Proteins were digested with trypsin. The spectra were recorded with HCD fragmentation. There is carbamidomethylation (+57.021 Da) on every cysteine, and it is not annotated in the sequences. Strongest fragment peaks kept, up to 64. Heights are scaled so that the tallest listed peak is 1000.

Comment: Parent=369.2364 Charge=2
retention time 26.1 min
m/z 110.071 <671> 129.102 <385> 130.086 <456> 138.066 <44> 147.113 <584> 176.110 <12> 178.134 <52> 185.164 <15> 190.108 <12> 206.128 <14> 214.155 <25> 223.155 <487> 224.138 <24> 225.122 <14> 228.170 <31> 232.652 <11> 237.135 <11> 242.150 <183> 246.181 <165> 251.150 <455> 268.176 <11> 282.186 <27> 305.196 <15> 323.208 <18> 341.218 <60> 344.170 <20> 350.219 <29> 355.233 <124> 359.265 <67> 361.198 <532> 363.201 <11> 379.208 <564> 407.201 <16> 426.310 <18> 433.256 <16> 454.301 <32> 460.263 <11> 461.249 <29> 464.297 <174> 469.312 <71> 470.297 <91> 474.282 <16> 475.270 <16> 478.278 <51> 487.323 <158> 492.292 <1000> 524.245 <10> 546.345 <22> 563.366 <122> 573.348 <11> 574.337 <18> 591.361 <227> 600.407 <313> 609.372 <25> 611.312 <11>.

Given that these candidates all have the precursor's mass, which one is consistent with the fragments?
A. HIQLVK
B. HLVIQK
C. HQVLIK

The answer is A, HIQLVK.

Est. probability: 0.98
Ion assignments:
b4	492.292
immonium H	110.071
y1	147.113
b3	379.208
b3-H2O	361.198
a2	223.155
y1-NH3	130.086
b2	251.150
y1-H2O	129.102
y5	600.407
b5	591.361
internal-IQ	242.150
a4	464.297
y2	246.181
y4	487.323
internal-IQL	355.233
a5	563.366
y4-NH3	470.297
y4-H2O	469.312
y3	359.265
internal-QLV	341.218
internal-IQLV	454.301
y2-H2O	228.170
internal-IQ-CO	214.155
b5-NH3	574.337
b4-H2O	474.282
b4-NH3	475.270
b5-H2O	573.348